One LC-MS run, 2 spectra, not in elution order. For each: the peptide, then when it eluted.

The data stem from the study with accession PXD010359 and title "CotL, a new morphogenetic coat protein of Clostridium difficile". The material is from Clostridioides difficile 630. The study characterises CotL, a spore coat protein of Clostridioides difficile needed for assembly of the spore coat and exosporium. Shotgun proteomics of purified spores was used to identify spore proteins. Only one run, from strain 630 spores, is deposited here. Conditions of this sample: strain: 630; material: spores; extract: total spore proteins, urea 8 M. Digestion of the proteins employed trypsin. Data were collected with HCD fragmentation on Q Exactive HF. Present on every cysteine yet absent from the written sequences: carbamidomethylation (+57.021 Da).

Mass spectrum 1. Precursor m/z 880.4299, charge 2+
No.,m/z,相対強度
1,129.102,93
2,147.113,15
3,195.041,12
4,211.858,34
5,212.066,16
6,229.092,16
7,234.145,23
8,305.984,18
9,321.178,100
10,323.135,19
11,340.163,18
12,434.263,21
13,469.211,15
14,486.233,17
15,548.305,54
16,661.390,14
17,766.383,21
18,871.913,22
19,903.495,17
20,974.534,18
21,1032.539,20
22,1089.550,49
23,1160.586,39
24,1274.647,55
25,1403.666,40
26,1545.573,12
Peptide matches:
  NNKENADANQLNISSK - 0.99
Peak assignments: y1 (147.113), y2 (234.145), y3 (321.178), y4 (434.263), y5 (548.305), y6 (661.390), y8 (903.495), y9 (974.534), y10 (1089.550), y11 (1160.586), y12 (1274.647), y13 (1403.666), y14++ (766.383), b2 (229.092), b4 (486.233), y1-H2O (129.102), b2-NH3 (212.066), b3-NH3 (340.163), b4-NH3 (469.211), precursor-NH3++ (871.913)
RT (min): 24.3

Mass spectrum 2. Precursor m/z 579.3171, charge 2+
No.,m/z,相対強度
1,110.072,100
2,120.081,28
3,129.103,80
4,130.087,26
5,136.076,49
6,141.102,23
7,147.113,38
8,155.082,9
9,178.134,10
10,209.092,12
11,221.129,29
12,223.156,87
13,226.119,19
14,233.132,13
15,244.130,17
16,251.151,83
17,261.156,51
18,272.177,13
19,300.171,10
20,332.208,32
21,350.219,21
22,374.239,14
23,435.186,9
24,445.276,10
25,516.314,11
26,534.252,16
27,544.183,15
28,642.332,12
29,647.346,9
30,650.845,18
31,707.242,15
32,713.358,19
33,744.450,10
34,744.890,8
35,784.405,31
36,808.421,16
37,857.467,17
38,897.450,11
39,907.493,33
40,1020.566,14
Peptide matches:
  HLVYQ(+0.98)AAINK - 0.98
Peak assignments: y1 (147.113), y2 (261.156), y3 (374.239), y4 (445.276), y5 (516.314), y7 (808.421), y8 (907.493), y9 (1020.566), b2 (251.151), b3 (350.219), b5 (642.332), b6 (713.358), b7 (784.405), y1-H2O (129.103), y1-NH3 (130.087), y2-NH3 (244.130), b3-H2O (332.208), a2 (223.156), YQ(+0.98)AA internal (435.186), immonium H (110.072), immonium Y (136.076)
RT (min): 34.8